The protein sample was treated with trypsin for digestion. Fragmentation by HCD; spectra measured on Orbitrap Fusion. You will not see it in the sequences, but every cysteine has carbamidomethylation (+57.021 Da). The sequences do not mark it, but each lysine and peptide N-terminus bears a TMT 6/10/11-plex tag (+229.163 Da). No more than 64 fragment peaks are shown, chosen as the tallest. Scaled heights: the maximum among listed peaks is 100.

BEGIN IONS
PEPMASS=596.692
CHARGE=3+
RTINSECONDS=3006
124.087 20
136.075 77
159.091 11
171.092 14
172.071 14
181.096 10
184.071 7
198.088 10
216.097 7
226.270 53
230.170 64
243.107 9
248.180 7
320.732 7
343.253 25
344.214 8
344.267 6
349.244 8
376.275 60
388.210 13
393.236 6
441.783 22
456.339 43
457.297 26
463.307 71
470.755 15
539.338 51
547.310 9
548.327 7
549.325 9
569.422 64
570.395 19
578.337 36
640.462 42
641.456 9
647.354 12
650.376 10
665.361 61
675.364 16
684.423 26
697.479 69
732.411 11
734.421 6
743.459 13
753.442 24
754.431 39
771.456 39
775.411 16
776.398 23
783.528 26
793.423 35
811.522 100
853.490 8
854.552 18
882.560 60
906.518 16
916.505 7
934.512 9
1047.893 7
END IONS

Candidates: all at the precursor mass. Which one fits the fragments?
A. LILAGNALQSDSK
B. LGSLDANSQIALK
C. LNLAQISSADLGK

Final answer: A, LILAGNALQSDSK. Count of matched b and y ions: 13 for A, 2 for B and 5 for C.

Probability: 0.99
Explained peaks:
y1 376.275
y2 463.307
y3 578.337
y4 665.361
y5 793.423
y6 906.518
b1 343.253
b2 456.339
b3 569.422
b4 640.462
b5 697.479
b6 811.522
b7 882.560
y4-H2O 647.354
y5-H2O 775.411
y5-NH3 776.398
y5-H2O^2 388.210
a6 783.528
int. GN 172.071
int. QS-H2O 198.088
int. QS 216.097
int. AGN 243.107
cleaved tag 230.170